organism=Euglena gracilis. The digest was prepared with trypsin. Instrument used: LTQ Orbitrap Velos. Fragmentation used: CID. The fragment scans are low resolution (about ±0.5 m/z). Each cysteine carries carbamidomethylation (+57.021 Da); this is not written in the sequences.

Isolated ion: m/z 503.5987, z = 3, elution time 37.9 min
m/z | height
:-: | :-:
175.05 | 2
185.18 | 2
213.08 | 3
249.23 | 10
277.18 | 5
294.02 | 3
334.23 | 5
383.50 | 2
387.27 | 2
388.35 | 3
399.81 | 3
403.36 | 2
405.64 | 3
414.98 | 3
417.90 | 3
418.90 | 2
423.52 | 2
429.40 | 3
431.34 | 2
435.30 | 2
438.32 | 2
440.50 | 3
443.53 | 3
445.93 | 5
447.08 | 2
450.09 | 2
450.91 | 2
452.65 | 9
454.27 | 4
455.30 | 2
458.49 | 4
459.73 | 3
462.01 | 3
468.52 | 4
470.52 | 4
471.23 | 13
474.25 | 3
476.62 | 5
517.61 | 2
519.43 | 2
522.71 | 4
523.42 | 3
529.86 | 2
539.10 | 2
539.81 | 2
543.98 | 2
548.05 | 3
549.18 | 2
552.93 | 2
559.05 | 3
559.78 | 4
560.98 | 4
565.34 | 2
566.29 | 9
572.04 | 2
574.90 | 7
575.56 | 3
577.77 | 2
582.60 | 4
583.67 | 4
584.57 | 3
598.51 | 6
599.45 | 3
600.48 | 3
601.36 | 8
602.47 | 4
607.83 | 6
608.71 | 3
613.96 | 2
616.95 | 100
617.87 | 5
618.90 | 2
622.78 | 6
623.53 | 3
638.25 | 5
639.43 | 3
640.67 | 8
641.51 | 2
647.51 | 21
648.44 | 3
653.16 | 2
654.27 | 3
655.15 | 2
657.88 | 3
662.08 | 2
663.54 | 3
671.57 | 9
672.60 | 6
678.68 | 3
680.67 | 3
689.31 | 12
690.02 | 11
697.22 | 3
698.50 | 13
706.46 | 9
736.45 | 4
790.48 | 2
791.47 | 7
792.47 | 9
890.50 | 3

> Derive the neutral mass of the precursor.
1507.774 Da, calculated as (m/z − 1.00728) × 3.

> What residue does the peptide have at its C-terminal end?
Lysine, i.e. K.

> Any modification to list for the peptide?
Negative.

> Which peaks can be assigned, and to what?
454.27 (y4) | 601.36 (y5) | 566.29 (y10(2+)) | 616.95 (y11(2+)) | 698.50 (y12(2+)) | 277.18 (b2) | 689.31 (y12-H2O(2+)) | 249.23 (a2) | 602.47 (y5 13C)

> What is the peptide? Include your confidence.
1) LYTSSEQVFAVHK (0.99)

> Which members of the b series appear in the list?
b2.

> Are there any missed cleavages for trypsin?
There are none.

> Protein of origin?
fructose-bisphosphate aldolase (alc, Q42729), residues 192 to 204.